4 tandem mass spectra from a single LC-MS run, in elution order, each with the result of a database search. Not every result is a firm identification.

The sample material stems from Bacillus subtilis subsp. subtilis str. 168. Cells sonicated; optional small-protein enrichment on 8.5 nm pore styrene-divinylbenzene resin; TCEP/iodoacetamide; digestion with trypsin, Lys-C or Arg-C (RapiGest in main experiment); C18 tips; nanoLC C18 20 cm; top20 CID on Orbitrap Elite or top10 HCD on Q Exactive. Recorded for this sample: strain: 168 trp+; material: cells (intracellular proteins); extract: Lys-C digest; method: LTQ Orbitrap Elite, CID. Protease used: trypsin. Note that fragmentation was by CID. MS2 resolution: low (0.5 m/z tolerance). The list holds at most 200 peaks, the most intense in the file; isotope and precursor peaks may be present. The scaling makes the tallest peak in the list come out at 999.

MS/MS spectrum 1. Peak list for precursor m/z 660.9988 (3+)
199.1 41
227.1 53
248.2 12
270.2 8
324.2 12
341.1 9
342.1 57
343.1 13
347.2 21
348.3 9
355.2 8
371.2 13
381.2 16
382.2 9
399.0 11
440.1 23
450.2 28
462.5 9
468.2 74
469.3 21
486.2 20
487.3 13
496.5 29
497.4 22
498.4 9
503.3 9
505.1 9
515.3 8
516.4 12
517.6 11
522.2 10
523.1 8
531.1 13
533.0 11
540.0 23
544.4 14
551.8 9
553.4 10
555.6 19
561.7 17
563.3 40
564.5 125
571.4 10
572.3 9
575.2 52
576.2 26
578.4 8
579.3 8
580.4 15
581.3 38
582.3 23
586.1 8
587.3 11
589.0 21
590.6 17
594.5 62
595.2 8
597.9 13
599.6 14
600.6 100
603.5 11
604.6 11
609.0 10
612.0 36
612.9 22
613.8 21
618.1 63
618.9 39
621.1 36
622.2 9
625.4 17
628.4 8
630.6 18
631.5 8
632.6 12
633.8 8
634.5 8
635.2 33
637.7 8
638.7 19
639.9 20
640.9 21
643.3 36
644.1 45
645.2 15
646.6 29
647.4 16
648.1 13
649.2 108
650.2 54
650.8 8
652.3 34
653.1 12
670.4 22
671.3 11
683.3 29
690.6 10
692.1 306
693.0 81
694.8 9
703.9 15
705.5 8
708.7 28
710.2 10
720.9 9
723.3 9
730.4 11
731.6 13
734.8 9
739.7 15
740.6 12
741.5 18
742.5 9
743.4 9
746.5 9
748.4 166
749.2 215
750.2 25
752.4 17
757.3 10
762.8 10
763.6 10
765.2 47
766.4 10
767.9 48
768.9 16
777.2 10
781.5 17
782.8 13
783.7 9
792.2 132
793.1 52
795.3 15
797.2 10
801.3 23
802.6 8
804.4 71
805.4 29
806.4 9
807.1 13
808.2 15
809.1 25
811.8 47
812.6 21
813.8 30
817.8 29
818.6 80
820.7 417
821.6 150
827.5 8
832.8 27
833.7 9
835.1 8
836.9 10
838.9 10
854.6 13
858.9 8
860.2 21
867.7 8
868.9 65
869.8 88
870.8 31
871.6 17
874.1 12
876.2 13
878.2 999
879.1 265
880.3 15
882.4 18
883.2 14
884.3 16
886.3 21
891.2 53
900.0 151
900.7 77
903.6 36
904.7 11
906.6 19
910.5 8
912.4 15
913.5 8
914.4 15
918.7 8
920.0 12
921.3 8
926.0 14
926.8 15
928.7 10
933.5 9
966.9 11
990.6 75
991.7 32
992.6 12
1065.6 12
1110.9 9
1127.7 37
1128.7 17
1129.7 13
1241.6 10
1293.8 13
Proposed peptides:
1. (+26)-EADGSIAALHSVNDLDVTK, probability 85%
PTMs: an acetaldehyde adduct on the N-terminus; Calculated monoisotopic mass: 1979.9800 Da; Matched intensity: 42%; Measured neutral mass: 1979.975 Da
Ions assigned:
347.2	y3
575.2	y5
804.4	y7
903.6	y8
990.6	y9
1127.7	y10
564.5	y10^2+
621.1	y11^2+
692.1	y13^2+
748.4	y14^2+
792.2	y15^2+
820.7	y16^2+
878.2	y17^2+
227.1	b2
342.1	b3
486.2	b5
670.4	b7
540.0	b11^2+
468.2	b5-H2O
581.3	b6-H2O
652.3	b7-H2O
199.1	a2
469.3	b5-H2O isotope
576.2	y5 isotope
653.1	b7-H2O isotope
671.3	b7 isotope
805.4	y7 isotope
904.7	y8 isotope
1128.7	y10 isotope

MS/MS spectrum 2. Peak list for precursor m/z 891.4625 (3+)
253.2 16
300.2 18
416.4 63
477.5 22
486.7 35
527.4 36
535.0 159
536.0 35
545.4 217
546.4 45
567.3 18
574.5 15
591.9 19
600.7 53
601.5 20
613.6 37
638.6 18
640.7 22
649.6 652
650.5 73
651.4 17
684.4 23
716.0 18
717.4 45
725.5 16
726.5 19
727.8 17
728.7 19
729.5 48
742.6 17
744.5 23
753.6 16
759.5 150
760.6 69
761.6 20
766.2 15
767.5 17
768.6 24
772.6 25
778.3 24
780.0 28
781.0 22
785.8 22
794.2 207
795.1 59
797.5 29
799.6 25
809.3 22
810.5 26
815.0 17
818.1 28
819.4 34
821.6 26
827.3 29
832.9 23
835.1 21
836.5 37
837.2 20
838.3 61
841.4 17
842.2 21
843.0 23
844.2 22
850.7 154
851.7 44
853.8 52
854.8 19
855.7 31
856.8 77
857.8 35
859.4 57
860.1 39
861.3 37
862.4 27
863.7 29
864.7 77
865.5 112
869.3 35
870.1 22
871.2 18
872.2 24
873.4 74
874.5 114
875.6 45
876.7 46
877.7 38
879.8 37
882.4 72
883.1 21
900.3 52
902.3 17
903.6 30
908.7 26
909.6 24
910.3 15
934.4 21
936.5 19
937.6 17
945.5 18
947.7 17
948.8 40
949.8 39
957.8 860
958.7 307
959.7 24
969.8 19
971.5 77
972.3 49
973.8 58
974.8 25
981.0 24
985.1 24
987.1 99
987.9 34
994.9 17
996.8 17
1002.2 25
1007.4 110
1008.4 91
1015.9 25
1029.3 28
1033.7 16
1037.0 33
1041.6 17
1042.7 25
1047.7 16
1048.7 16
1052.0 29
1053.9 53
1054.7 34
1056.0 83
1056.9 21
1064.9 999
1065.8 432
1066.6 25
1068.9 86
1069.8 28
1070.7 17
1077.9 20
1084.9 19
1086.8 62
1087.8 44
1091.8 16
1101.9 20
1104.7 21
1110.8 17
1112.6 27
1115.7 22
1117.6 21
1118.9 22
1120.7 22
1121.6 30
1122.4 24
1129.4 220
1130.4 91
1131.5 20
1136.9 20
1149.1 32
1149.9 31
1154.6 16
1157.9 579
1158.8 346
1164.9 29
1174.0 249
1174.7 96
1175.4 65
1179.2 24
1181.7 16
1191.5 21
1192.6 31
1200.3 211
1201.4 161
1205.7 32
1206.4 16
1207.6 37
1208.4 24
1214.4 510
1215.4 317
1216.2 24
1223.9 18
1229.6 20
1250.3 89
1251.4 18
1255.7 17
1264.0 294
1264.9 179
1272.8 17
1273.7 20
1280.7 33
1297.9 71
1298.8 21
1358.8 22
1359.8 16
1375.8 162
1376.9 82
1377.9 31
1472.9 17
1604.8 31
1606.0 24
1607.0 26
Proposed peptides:
1. (cam)-LRPFLLRDGGDC(cam)ELVDVDEGIVK, probability 55%
Measured neutral mass: 2671.366 Da
Ions assigned:
416.4	y4
545.4	y5
759.5	y7
874.5	y8
1375.8	y12
1604.8	y15
1174.0	y21^2+
684.4	b5
797.5	b6
1068.9	b8
535.0	b8^2+
1297.9	b11
649.6	b11^2+
850.7	b14^2+
957.8	b16^2+
1007.4	b17^2+
1064.9	b18^2+
1129.4	b19^2+
1157.9	b20^2+
1214.4	b21^2+
1264.0	b22^2+
1056.0	b18-H2O^2+ or b18-NH3^2+
546.4	y5 isotope
760.6	y7 isotope
875.6	y8 isotope
1069.8	b8 isotope
1298.8	b11 isotope
1376.9	y12 isotope
1606.0	y15 isotope

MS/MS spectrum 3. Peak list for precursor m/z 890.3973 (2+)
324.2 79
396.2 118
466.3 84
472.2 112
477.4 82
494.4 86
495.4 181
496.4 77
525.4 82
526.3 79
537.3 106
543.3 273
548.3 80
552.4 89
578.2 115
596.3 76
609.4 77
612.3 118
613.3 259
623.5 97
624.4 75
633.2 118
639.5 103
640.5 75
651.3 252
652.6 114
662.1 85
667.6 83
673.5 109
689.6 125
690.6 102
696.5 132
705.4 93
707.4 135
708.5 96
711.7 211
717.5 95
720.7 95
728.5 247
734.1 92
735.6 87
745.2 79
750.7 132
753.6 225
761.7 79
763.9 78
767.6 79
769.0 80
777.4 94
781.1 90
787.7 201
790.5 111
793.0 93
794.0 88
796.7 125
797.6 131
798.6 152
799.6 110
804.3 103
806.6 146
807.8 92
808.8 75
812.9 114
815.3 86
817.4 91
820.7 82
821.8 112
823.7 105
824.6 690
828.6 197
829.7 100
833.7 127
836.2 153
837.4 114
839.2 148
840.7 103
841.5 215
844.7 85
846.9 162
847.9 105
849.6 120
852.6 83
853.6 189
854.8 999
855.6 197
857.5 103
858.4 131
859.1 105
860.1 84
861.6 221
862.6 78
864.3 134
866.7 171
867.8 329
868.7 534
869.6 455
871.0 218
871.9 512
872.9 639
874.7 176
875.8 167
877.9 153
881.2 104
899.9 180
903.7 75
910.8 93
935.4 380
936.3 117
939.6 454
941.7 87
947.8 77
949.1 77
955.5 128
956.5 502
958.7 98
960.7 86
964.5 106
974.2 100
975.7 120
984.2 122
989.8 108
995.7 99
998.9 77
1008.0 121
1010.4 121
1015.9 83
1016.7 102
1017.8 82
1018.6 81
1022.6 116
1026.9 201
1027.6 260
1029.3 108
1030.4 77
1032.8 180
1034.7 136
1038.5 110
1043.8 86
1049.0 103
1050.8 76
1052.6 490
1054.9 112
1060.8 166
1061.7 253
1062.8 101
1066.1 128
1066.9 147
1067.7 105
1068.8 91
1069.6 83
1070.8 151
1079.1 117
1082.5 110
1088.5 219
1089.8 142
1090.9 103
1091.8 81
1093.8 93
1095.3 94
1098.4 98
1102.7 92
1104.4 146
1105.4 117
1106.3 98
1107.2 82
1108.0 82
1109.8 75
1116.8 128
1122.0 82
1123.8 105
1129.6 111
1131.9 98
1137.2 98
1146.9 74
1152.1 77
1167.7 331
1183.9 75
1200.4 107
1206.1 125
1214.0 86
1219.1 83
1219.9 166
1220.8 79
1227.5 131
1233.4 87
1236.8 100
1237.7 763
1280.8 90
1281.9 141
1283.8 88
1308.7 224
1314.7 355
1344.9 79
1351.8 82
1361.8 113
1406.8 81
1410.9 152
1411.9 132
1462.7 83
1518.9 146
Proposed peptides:
1. LWGDAPLADLDFGM(ox)NQ(deam), probability 60%
2. LWGDAPLADLDFGM(ox)N(deam)Q, probability 40%
Measured neutral mass: 1778.780 Da
Ions assigned (first sequence):
466.3	y4
613.3	y5
728.5	y6
841.5	y7
956.5	y8
1027.6	y9
1237.7	y11
1308.7	y12
640.5	b6
753.6	b7
824.6	b8
939.6	b9
1052.6	b10
1167.7	b11
1314.7	b12
1518.9	b14
596.3	y5-NH3
525.4	b5-H2O
1034.7	b10-H2O

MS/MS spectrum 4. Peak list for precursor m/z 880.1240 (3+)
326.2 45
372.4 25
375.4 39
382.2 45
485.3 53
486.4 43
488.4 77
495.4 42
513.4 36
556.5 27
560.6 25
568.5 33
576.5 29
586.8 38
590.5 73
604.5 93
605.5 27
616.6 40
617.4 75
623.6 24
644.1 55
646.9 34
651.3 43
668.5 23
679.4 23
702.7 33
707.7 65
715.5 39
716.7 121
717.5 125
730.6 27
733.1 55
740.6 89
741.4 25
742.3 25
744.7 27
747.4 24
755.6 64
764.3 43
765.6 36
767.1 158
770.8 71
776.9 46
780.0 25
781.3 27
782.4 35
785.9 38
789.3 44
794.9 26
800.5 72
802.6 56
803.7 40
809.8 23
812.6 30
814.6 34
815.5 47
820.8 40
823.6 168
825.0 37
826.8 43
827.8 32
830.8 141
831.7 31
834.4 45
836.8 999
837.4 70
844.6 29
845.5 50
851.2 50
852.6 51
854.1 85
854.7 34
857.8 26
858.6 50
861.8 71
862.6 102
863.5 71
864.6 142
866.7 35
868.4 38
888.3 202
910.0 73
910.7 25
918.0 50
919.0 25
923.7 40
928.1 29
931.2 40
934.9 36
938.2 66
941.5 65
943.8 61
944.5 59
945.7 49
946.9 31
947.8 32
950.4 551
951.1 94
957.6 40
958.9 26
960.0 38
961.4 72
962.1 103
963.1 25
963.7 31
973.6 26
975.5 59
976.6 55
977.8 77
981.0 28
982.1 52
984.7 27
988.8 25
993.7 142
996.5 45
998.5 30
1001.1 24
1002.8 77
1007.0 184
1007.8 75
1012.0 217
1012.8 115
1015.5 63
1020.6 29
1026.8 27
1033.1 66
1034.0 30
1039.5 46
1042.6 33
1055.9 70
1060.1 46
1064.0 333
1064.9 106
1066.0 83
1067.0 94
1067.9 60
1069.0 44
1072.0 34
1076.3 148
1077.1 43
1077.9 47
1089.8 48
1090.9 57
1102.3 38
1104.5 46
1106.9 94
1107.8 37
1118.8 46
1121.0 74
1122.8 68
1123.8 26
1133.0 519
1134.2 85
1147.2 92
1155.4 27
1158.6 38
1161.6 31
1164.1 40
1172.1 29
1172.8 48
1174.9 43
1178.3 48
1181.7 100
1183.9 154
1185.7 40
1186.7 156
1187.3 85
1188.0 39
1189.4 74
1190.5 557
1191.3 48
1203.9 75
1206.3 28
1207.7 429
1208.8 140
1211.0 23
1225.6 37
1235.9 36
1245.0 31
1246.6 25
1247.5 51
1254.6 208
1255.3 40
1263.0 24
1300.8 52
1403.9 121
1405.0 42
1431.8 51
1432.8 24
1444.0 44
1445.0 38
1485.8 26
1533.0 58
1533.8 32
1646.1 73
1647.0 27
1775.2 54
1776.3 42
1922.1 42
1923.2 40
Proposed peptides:
1. (+26)-VFVNMFGRETPVELEFTQIDKL, probability 75%
Measured neutral mass: 2637.350 Da
Ions assigned:
375.4	y3
488.4	y4
717.5	y6
864.6	y7
993.7	y8
1106.9	y9
1431.8	y12
716.7	y12^2+
1183.9	y20^2+
372.4	b3
617.4	b5
1207.7	b10
604.5	b10^2+
1403.9	b12
823.6	b14^2+
888.3	b15^2+
1922.1	b16
1076.3	b18^2+
1133.0	b19^2+
1190.5	b20^2+
1254.6	b21^2+
836.8	b21^3+
767.1	b13^2+ or y13^2+
1012.0	y17^2+ or b17^2+
1107.8	y9 isotope
1208.8	b10 isotope
1405.0	b12 isotope
1432.8	y12 isotope
1923.2	b16 isotope